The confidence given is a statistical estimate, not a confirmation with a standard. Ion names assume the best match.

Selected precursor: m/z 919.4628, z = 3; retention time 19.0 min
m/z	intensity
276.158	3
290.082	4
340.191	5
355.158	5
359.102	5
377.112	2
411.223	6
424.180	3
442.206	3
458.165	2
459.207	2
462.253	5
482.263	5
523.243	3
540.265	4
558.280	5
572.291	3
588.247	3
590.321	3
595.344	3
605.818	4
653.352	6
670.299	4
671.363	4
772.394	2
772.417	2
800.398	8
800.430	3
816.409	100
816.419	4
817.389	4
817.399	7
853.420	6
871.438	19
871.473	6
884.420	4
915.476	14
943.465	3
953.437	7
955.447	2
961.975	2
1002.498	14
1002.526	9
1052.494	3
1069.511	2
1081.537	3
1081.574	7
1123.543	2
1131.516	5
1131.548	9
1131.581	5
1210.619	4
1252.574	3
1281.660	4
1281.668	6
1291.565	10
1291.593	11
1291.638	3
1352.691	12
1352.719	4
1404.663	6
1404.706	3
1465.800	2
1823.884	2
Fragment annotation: y2 276.158, y4 462.253, y5 590.321, y7 816.409, y8 915.476, y9 1002.498, y10 1131.548, y11 1291.593, y12 1404.663, y17 2+ 943.465, b5 558.280, b6 671.363, b7 800.398, b8 871.438, b10 1081.574, b11 1210.619, b12 1281.660, b13 1352.691, b14 1465.800, b5-H2O 540.265, b6-H2O 653.352, b8-H2O 853.420, b17-H2O 1823.884, internal-C[Carbamidomethyl]E 290.082, internal-PEQ 355.158, internal-C[Carbamidomethyl]ES-H2O 359.102, internal-C[Carbamidomethyl]ES 377.112, internal-IEAP 411.223, internal-EDTI 459.207, internal-PIEAA 482.263, internal-PIEAAL 595.344, internal-PEQSVE 670.299
Leading candidate: LVEDTIEAPIEAALC[Carbamidomethyl]ESVPEQSVEK
Estimated confidence: very high, 99%
Modifications: carbamidomethylation on C15 | Elemental formula: C118H194N28O45S | Precursor mass error: +7.0 ppm | Explained intensity: 70% | Precursor neutral mass: 2755.367 Da

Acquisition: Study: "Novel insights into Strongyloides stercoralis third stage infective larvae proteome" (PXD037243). The sample analysed here came from Strongyloides stercoralis. 10,000 iL3 lysed in RapiGest/TEAB with sonication; reduced (TCEP), alkylated (iodoacetamide), trypsin-digested, C18 cleanup. Micro-LC (Halo C18) and nano-LC (PepMap C18) with TripleTOF 5600+ DDA; searched with ProteinPilot/Mascot against S. stercoralis UniProt. Sample details: material: infective third-stage larvae (iL3); time: 3 days agar plate culture; extract: RapiGest SF in TEAB lysate, tryptic digest. Proteolysis: trypsin. The spectra were recorded on TripleTOF 5600.